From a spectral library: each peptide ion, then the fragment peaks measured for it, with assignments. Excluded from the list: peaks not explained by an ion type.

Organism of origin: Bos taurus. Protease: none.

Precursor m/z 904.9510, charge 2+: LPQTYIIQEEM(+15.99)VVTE
102.055	7	Imm-E
136.075	12	Imm-Y
148.060	14	y1
173.128	5	internal-VT-CO
201.123	13	internal-VT
226.117	6	internal-PQ
231.097	11	y2-H2O
249.107	64	y2
259.091	7	internal-EE
277.083	8	internal-EM(+15.99)
330.165	5	y3-H2O
348.175	7	y3
387.150	6	internal-QEE
388.116	9	internal-EEM(+15.99)-H2O
406.126	18	internal-EEM(+15.99)
440.249	6	b4
490.229	7	internal-PQTY
500.232	5	internal-IQEE
534.184	18	internal-QEEM(+15.99)
603.312	36	b5
688.400	6	a6
716.396	66	b6
829.479	54	b7
957.536	46	b8
1086.583	53	b9
1215.618	65	b10
1298.650	5	b11-CH4SO
1362.656	100	b11
1461.718	12	b12
1542.782	6	b13-H2O
1560.793	5	b13
How sure: 98%

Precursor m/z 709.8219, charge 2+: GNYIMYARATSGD
134.045	2	y1
136.075	16	Imm-Y
145.060	2	internal-SG
155.044	2	b2-NH3
172.071	9	b2
191.066	2	y2
249.159	4	internal-YI-CO
277.153	2	internal-YI
278.097	4	y3
307.139	5	a3
335.134	32	b3
420.223	3	a4
431.190	2	b4-NH3
448.217	7	b4
534.238	1	y10-NH3²⁺
551.263	1	a5
562.230	2	b5-NH3
579.257	2	b5
606.282	7	y6
677.319	13	y7
822.376	1	y8-H2O
840.382	45	y8
953.413	3	y9-H2O
969.457	5	b8
971.422	100	y9
1040.499	2	b9
1084.505	35	y10
1113.542	2	a10
1141.541	11	b10
1228.579	2	b11
1247.564	7	y11
How sure: 99%

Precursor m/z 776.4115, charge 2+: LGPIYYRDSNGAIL
132.102	2	y1
136.075	5	Imm-Y
157.133	1	internal-AI-CO
171.112	1	b2
183.149	8	internal-PI-CO
185.128	1	internal-AI
211.144	2	internal-PI
240.169	2	a3
245.185	9	y2
268.164	5	b3
353.253	6	a4
381.248	1	b4
516.319	2	a5
544.313	2	b5
845.445	5	y8
863.476	2	b7
978.495	2	b8
1008.507	14	y9
1065.532	2	b9
1153.553	3	y10-H2O
1171.570	27	y10
1179.577	5	b10
1208.604	6	a11
1219.568	4	b11-NH3
1236.594	21	b11
1279.638	30	a12
1284.649	4	y11
1289.612	8	b12-H2O
1307.632	100	b12
1381.712	7	y12
1420.715	8	b13
1438.727	5	y13
How sure: 99%

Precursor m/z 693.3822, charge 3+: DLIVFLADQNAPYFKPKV
120.080	8	Imm-F
136.075	3	Imm-Y
185.164	6	internal-IV-CO
201.123	47	a2
213.159	6	internal-IV
219.148	4	internal-VF-CO
226.154	7	internal-KP
229.117	45	b2
233.163	5	internal-FL-CO
247.143	9	internal-VF
261.159	6	internal-FL
314.206	2	a3
342.201	29	b3
343.232	23	y3
360.227	7	internal-IVF
408.189	3	internal-PYF
429.172	3	internal-ADQN
439.759	2	y7²⁺
441.269	7	b4
447.221	2	internal-FLAD
471.326	9	y4
536.286	11	internal-PYFK
587.816	2	y10-NH3²⁺
618.393	3	y5
761.431	2	internal-PYFKPK
869.470	8	b8-H2O
878.510	41	y7
949.546	15	y8
1063.589	13	y9
1174.622	4	y10-NH3
1191.646	10	y10
1306.678	29	y11
1377.708	50	y12
1490.786	41	y13
1637.861	100	y14
1736.929	82	y15
1850.013	32	y16
How sure: 99%